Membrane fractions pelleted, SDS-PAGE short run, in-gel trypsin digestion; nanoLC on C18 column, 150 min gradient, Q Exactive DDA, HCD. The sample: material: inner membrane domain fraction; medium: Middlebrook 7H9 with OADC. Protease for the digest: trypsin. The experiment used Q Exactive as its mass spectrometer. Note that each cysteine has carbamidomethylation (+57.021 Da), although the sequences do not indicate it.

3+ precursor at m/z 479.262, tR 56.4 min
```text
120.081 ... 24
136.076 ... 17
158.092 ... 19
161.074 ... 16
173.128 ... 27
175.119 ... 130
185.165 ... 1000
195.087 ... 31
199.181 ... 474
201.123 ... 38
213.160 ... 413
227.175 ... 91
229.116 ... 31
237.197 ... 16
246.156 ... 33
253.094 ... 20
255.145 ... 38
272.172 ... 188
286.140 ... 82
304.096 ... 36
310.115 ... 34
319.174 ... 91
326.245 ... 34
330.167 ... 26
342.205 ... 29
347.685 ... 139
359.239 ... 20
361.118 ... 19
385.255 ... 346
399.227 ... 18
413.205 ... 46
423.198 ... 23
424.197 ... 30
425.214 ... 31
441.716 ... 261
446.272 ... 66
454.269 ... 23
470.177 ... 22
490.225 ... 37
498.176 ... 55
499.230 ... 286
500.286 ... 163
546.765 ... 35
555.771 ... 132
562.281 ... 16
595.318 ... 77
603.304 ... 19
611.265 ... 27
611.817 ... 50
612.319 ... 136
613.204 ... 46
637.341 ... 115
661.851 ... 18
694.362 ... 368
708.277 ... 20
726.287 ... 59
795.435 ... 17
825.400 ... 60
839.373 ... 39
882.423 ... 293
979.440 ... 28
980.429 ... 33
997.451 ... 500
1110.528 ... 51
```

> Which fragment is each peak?
y1 = 175.12 | y2 = 272.17 | y3 = 385.26 | y4 = 500.29 | y5 = 637.34 | y5++ = 319.17 | y6 = 694.36 | y6++ = 347.69 | y7 = 825.40 | y7++ = 413.21 | y8 = 882.42 | y8++ = 441.72 | y9 = 997.45 | y9++ = 499.23 | y10 = 1110.53 | y10++ = 555.77 | y11++ = 612.32 | y12++ = 661.85 | b2 = 213.16 | b3 = 326.25 | y1-NH3 = 158.09 | y2-NH3 = 255.15 | y9-H2O = 979.44 | y9-NH3 = 980.43 | y9-H2O++ = 490.23 | y10-H2O++ = 546.77 | y11-H2O++ = 603.30 | a2 = 185.17 | GH internal = 195.09 | LI-CO internal = 199.18 | ID-CO internal = 201.12 | LI internal = 227.18 | ID internal = 229.12 | HD internal = 253.09 | IDG internal = 286.14 | DGM internal = 304.10 | GHD internal = 310.12 | LID internal = 342.21 | DGMG internal = 361.12 | LIDG internal = 399.23 | GHDL internal = 423.20

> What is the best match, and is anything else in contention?
LVLIDGMGHDLPR
Match probability: 0.99

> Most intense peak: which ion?
The ion a2 gives the peak at m/z 185.165; it corresponds to the first 2 residues (LV), charge 1+, minus CO.

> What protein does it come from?
Lipase/esterase LipG (lipG, A0A2I7W475), residues 271 to 283 (other genes whose proteins hold it: 3).

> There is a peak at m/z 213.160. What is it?
At m/z 213.160 the ion is b2, which denotes the first 2 residues (LV), charge 1+.